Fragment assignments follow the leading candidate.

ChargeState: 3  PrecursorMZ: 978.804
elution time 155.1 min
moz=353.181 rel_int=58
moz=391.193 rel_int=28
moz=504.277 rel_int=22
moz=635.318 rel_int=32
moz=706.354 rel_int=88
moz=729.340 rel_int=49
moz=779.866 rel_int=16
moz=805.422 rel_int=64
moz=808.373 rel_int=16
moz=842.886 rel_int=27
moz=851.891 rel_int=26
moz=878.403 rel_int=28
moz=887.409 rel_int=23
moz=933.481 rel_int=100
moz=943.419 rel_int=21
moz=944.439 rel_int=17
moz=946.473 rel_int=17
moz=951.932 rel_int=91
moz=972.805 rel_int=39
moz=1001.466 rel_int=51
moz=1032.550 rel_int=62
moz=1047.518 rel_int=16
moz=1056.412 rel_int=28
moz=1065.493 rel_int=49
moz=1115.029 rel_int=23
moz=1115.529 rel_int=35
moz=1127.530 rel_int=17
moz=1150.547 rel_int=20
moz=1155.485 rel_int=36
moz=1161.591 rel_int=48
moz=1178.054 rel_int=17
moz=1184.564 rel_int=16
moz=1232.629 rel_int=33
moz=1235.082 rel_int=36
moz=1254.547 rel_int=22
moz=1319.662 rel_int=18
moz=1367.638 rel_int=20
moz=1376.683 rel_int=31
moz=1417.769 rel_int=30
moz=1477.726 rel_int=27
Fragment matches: y3 +SER (391.193) | y4 +L (504.277) | y5 +M (635.318) | y6 +A (706.354) | y7 +V (805.422) | y8 +Q (933.481) | y9 +V (1032.550) | y10 +E (1161.591) | y11 +A (1232.629) | y12 +S (1319.662) | y13 +G (1376.683) | y14 +T (1477.726) | y18++ (944.439) | y21++ +HQT (1127.530) | y22++ +T (1178.054) | y23++ +N (1235.082) | b3 +(-17.03)-QQL (353.181) | b8 (946.473) | b9 +T (1047.518) | b13++ (729.340) | b14++ +T (779.866) | b15++ +G (808.373) | b16++ +S (851.891) | b17++ +A (887.409) | b18++ +E (951.932) | b19++ +V (1001.466) | b20++ +Q (1065.493) | b21++ +V (1115.029) | b22++ +A (1150.547) | b16-H2O++ (842.886) | b17-H2O++ (878.403) | b18-NH3++ (943.419) | parent-H2O+++ (972.805) | b21++ iso1 (1115.529)
Matches: {"(-17.03)-QQLINTHQTHGTDTGSAEVQVAMLSER": "near certain"}
Formula: C121H196N38O45S
Matched intensity: 89%
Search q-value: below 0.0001
Precursor neutral mass: 2933.390 Da
Order taken from the database: Q1-L3, H7-Q8, H10-D13, S25-R27

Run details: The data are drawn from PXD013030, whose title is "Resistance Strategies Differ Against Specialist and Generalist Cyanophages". enzyme=trypsin. Instrument and fragmentation method: Q Exactive, HCD.